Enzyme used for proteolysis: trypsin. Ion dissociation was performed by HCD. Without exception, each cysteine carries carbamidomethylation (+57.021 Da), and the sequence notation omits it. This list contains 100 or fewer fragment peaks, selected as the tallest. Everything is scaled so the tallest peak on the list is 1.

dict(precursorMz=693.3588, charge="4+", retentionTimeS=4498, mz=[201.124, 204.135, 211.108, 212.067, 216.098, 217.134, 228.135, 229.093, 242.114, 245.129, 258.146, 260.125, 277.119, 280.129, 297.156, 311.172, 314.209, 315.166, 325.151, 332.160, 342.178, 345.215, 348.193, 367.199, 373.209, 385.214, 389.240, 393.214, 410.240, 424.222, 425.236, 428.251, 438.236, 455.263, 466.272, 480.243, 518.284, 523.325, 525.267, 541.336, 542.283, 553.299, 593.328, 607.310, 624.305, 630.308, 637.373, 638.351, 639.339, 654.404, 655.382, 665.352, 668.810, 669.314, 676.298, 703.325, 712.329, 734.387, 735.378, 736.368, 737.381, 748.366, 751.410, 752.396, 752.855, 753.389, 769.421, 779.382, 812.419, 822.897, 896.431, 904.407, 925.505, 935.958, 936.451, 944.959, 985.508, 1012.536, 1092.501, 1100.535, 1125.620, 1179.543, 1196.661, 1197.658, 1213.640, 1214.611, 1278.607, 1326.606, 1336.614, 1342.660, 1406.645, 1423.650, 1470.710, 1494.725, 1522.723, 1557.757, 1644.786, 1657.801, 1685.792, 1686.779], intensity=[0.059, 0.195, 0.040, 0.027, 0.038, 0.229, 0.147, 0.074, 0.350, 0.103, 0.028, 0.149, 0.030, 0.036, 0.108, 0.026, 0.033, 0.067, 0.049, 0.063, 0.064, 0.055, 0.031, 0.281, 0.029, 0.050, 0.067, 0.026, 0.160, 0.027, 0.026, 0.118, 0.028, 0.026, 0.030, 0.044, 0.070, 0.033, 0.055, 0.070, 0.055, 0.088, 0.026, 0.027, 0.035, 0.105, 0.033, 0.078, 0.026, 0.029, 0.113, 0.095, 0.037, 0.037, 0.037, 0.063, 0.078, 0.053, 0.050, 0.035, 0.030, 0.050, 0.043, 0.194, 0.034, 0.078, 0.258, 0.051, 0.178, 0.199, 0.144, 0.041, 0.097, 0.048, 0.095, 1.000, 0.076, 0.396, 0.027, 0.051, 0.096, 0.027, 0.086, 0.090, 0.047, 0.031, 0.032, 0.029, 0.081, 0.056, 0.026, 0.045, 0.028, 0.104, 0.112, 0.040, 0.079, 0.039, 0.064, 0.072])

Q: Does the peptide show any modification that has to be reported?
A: No, nothing to report.

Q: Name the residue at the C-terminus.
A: K, lysine.

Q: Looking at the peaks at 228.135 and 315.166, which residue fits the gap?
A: Spacing 87.031 -> serine (S), residue mass 87.032.

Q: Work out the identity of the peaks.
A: [(201.12, "int SL"), (204.14, "y2"), (211.11, "b2-NH3"), (216.10, "int QS"), (217.13, "int PF-CO"), (228.14, "b2"), (229.09, "int NN"), (245.13, "int PF"), (277.12, "int FE"), (297.16, "b3-H2O"), (314.21, "int SLL"), (315.17, "b3"), (332.16, "int PFS"), (342.18, "int LNN"), (367.20, "y3"), (410.24, "b4-H2O"), (428.25, "b4"), (455.26, "int LLNN"), (466.27, "y4"), (523.33, "b5-H2O"), (541.34, "b5"), (553.30, "y5"), (607.31, "y10 2+"), (630.31, "y16 3+"), (637.37, "b6-H2O"), (638.35, "b6-NH3"), (655.38, "b6"), (676.30, "int PFSSQE"), (751.41, "b7-H2O"), (752.40, "b7-NH3"), (769.42, "b7"), (779.38, "y13 2+"), (822.90, "y14 2+"), (896.43, "y15 2+"), (935.96, "y16-H2O 2+"), (936.45, "y16-NH3 2+"), (944.96, "y16 2+"), (985.51, "y8"), (1100.54, "y9"), (1342.66, "y11"), (1470.71, "y12"), (1557.76, "y13"), (1644.79, "y14")]

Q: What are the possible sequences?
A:
#1 VQSLLNNIPFSSQEIDRFESVYGK | near certain, 99%
Further peaks fit a co-eluting peptide: STAISLFFELEK, charge 2, m/z 692.87; its peaks: b3 260.13, b4 373.21, y3 389.24, y4 518.28, y5 665.35, y6 812.42, y7 925.51, y8 1012.54, y9 1125.62, y10 1196.66